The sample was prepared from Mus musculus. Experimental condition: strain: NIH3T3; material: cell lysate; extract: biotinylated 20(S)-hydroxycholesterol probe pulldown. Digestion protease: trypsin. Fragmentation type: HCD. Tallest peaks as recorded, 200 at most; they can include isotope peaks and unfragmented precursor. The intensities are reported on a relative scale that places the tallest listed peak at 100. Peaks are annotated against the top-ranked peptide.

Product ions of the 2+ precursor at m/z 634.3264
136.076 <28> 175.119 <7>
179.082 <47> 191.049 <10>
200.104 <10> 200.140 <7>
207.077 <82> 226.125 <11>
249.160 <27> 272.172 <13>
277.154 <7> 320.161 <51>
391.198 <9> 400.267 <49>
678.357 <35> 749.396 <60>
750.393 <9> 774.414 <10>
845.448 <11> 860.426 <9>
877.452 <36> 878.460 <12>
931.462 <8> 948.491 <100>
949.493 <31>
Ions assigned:
y1: 175.119
y2: 272.172
y3: 400.267
y5: 678.357
y6: 749.396
y7: 877.452
y8: 948.491
b1: 207.077
b2: 320.161
b3: 391.198
y7-NH3: 860.426
y8-NH3: 931.462
a1: 179.082
int. AQ: 200.104
imm(Y): 136.076
y7 isotope: 878.460
y8 isotope: 949.493
What it could be:
#1 (+43.01)-YIAQAYDKPR (prob. 90%)
Molecular formula: C57H86N16O17
Backbone bonds with an ion: 8 of 9
From protein: Heat shock protein 75 kDa, mitochondrial (Trap1, Q9CQN1)
Taxon: Mus musculus
Residues whose order the peaks leave open: Y6-D7